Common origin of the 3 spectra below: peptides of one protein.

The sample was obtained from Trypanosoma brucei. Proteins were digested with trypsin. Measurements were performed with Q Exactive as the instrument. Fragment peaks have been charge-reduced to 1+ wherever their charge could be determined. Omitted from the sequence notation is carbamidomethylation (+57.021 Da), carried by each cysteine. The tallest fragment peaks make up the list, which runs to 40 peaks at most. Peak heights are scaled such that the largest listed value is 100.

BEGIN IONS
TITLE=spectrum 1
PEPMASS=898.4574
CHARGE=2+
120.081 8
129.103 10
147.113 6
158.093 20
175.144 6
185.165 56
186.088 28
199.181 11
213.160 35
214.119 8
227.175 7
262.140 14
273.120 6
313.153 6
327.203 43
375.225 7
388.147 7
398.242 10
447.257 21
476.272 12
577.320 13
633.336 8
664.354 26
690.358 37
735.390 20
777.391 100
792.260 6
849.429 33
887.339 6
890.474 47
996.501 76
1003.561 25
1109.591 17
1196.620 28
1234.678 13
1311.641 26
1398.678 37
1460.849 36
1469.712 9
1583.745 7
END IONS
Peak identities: y(9) 996.501, a(2) 185.165, b(3) 327.203, y(13) 1398.678, b(2) 213.160, y(8) 849.429, internal-NA 186.088, y(11) 1196.620, y(12) 1311.641, y(6) 664.354, internal-NA-28 158.093, y(7) 735.390, y(10) 1109.591, y(2) 262.140, y(5) 577.320, y(4) 476.272, y(1)-18 129.103, b(4) 398.242, y(14) 1469.712, immonium F 120.081, internal-VN 214.119, y(15) 1583.745, y(3) 375.225, internal-NASD 388.147, y(1) 147.113, internal-NAS 273.120
Peptide call: LVNASDSIFNASTTLDK
Confidence in the match: confident, 99%

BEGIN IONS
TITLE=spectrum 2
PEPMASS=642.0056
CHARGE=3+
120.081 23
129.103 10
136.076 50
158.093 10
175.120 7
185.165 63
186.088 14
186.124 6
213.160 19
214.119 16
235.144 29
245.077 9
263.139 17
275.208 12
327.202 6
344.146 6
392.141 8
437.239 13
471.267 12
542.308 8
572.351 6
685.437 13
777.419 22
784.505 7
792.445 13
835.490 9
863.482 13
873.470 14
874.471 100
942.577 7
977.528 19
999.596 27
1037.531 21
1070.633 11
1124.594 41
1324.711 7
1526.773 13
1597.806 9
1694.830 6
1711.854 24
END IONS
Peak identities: a(2) 185.165, y(10) 1124.594, y(16) 1711.854, immonium F 120.081, b(2) 213.160, y(9) 977.528, y(14) 1526.773, y(7) 792.445, y(8) 863.482, y(2) 275.208, y(1)-18 129.103, y(15) 1597.806, y(12) 1324.711, y(16)-17 1694.830, b(3) 327.202
Peptide call: LVNASDSIFNASTTLDKK
Confidence in the match: confident, 99%

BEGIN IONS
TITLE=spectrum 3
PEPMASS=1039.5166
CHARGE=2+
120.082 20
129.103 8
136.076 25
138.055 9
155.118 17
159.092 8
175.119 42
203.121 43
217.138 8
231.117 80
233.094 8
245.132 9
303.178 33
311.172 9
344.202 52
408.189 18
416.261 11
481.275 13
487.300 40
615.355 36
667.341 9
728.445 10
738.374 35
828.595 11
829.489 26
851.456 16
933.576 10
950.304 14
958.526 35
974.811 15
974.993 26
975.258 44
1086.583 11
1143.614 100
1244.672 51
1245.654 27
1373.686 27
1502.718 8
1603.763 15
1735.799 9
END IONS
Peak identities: y(10) 1143.614, b(2) 231.117, b(3) 344.202, y(11) 1244.672, a(2) 203.121, y(1) 175.119, y(4) 487.300, y(5) 615.355, y(8) 958.526, y(2) 303.178, y(12) 1373.686, y(7) 829.489, y(14) 1603.763, y(9) 1086.583, y(3) 416.261, y(6) 728.445, internal-MI 245.132, internal-MI-28 217.138, y(13) 1502.718, internal-MT 233.094
Peptide call: VMIMTEETGQETLQALQR
Confidence in the match: confident, 99%

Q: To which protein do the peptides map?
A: t-SNARE coiled-coil homology domain-containing protein (Tb08.29O4.570, Q57VM3).

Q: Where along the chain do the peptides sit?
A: LVNASDSIFNASTTLDK (19-35), LVNASDSIFNASTTLDKK (19-36), VMIMTEETGQETLQALQR (153-170).

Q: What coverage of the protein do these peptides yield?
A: 15% of the protein: 36 of 240 residues.